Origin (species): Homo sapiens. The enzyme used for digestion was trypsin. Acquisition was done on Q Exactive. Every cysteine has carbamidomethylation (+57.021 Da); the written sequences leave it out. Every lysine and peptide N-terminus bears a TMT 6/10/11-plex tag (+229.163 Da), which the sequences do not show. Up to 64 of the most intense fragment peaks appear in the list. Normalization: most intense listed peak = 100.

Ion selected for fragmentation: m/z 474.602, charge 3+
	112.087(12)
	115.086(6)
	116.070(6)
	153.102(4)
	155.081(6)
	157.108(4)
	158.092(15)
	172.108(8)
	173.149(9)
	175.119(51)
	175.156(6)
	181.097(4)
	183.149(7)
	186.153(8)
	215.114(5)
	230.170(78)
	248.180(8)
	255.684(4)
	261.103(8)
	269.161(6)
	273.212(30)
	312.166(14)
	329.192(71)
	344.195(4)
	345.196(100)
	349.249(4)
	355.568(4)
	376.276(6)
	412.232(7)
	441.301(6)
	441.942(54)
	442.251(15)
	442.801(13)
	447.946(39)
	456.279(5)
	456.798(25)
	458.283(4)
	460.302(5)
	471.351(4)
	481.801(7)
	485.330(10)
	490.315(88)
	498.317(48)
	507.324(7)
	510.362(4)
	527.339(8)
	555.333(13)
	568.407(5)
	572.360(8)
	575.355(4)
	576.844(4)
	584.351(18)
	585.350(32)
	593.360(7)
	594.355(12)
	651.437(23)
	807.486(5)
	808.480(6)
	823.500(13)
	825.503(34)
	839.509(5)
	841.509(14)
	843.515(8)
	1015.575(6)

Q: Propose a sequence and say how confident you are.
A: DPLKT[+79.9663]PGR (prob. 99%)

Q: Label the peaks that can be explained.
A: {"175.119": "y(1)", "329.192": "y(3)", "345.196": "b(1)", "442.251": "b(2)", "555.333": "b(3)", "456.798": "b(4)(2+)", "157.108": "y(1)-18", "158.092": "y(1)-17", "215.114": "y(2)-17", "312.166": "y(3)-17", "412.232": "y(4)-98", "490.315": "y(7)-98(2+)", "498.317": "b(5)-98(2+)", "575.355": "b(7)-98(2+)", "527.339": "a(3)", "441.942": "precursor-98(3+)", "155.081": "internal PG", "471.351": "internal LK", "112.087": "imm(R-17)", "230.170": "cleaved tag"}

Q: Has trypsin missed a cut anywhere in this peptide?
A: n = 1; after K4.